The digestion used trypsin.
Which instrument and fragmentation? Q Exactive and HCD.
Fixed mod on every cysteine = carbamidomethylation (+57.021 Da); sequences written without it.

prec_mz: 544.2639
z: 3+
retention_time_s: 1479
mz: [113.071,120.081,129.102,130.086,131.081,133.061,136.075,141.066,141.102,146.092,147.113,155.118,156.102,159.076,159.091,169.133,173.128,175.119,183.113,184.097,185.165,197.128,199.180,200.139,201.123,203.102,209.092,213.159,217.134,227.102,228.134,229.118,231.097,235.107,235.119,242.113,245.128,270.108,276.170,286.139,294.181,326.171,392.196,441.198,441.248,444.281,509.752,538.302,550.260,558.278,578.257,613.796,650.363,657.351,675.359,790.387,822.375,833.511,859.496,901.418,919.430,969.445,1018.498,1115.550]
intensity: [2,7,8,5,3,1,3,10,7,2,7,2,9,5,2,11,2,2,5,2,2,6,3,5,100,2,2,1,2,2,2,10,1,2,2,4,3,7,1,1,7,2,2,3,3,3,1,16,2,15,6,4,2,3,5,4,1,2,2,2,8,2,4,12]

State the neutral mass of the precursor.
1629.770 Da, which is the difference m/z − 1.00728 multiplied by 3.

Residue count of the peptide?
It has 14 residues.

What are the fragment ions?
a(2) at 201.12, y(4) at 538.30, y(9)²⁺ at 558.28, y(9) at 1115.55, PV-CO internal at 169.13, b(2) at 229.12, GT-H2O internal at 141.07, y(7) at 919.43, y(1)-H2O at 129.10, y(2) at 294.18, y(1) at 147.11, Imm-F at 120.08, PV internal at 197.13, PVEDH internal at 578.26, y(1)-NH3 at 130.09, y(5) at 675.36, GT internal at 159.08, y(8) at 1018.50, y(10)-H2O²⁺ at 613.80, y(6) at 790.39, PVED internal at 441.20, PF internal at 245.13, GT-CO internal at 131.08, y(3) at 441.25, EPV internal at 326.17, EP internal at 227.10, y(7)-H2O at 901.42, PFF internal at 392.20, EP-H2O internal at 209.09, PF-CO internal at 217.13, TE-CO internal at 203.10, HP internal at 235.12, y(8)²⁺ at 509.75, TE internal at 231.10, y(2)-H2O at 276.17, b(3) at 286.14

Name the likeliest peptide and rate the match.
DIGTEPVEDHPFFK (firm)

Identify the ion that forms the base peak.
That peak, m/z 201.123, is a(2): the first 2 residues (DI), charge 1+, minus CO.